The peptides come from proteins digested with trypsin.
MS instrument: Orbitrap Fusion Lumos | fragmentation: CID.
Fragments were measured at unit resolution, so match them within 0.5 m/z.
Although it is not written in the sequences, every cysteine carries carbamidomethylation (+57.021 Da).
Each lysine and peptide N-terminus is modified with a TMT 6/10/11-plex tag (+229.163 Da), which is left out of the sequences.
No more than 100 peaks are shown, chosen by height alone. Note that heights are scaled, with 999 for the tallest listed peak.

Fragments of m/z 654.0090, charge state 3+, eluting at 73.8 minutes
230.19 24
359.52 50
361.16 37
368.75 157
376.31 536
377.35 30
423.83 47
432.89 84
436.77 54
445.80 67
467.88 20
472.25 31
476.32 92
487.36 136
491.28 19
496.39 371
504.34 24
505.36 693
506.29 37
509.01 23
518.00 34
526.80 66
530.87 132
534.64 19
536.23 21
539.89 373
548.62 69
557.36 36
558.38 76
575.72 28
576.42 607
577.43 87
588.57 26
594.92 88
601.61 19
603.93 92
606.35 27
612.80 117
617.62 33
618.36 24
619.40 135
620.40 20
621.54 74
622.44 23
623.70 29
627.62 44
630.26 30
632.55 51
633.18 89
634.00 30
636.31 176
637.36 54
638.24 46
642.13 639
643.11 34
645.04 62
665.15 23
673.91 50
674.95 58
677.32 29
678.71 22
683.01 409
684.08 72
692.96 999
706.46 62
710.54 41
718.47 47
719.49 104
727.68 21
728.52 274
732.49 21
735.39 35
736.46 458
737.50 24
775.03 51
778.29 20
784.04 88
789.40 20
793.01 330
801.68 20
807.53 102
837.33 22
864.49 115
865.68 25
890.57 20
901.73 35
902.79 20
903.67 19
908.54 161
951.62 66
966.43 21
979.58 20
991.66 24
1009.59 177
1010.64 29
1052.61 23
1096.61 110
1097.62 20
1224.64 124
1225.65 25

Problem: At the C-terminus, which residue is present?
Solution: K, lysine.

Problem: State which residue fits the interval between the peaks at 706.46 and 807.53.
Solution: gap=101.07; residue=threonine (T); residue mass=101.05

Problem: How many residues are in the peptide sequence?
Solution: Its length is 13 residues.

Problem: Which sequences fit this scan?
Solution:
1) ELFSTTTSQCAEK (confidence 99%)

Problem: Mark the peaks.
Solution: 692.96 = b10++, 505.36 = y2, 576.42 = y3, 376.31 = y1, 736.46 = y4, 539.89 = b8-H2O++, 496.39 = b7-H2O++, 793.01 = b12++, 728.52 = b11++, 1009.59 = b7, 908.54 = b6, 368.75 = y4++, 487.36 = y2-H2O, 619.40 = b3, 1224.64 = b9, 612.80 = b9++, 864.49 = y5, 1096.61 = b8, 719.49 = b11-H2O++ or y4-NH3, 807.53 = b5, 603.93 = b9-H2O++, 476.32 = y6++, 784.04 = b12-H2O++, 432.89 = y5++, 558.38 = y3-H2O, 526.80 = y7++, 951.62 = y6, 706.46 = b4, 506.29 = y2 13C, 472.25 = b2, 377.35 = y1 13C, 1010.64 = b7 13C, 1225.65 = b9 13C, 865.68 = y5 13C, 737.50 = y4 13C, 1052.61 = y7, 1097.62 = b8 13C, 620.40 = b3 13C, 890.57 = b6-H2O

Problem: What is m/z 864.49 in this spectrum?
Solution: Ion y5 is the peak at m/z 864.49: the last 5 residues (QCAEK), charge 1+.

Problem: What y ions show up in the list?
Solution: y1, y2, y3, y4, y5, y6 and y7.